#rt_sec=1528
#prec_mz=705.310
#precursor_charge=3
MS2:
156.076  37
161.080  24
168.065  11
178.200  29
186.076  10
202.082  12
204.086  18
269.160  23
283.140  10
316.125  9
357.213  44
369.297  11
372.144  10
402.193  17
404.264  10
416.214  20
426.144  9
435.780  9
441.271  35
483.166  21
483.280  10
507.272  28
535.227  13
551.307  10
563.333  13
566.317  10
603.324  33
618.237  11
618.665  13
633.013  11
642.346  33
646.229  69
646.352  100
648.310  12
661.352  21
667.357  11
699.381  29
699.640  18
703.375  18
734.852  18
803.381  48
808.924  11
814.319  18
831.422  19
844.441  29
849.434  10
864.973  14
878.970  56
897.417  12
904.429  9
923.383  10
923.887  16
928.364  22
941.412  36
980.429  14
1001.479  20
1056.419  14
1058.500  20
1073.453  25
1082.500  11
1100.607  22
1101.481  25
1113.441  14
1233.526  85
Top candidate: [+42.0106]-MDHGYPANQGPTPAHNDIH
ID confidence: high, 99%
Mods: acetylation on the N-terminus
Theoretical neutral mass: 2112.9072 Da
Cleavages seen: 12 of 18
From protein: GRAM domain-containing protein (LOC112274821, A0A2K1IMD1)
Protein positions: 1-19
Protein's organism: Physcomitrium patens
Neutral mass: 2112.908 Da
Fragment assignments:
y1	156.076
y2	269.160
int. PAN	283.140
b6(2+)	372.144
y7(2+)	402.193
b3	426.144
b4	483.166
int. PAHND	535.227
a5	618.237
b5	646.229
int. PAHNDI	648.310
precursor-NH3(3+)	699.640
y14(2+)	734.852
y7	803.381
b7	814.319
y8	904.429
b17(2+)	923.383
b17(2+)+i	923.887
b8	928.364
y9	1001.479
b9	1056.419
y10	1058.500
b10	1113.441

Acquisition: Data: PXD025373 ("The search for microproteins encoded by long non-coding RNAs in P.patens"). The specimen is from Physcomitrium patens. Sample conditions: material: gametophore; extract: endogenous peptides. There was no protease digestion in this experiment. The instrument was Q Exactive HF, and the fragmentation method was HCD.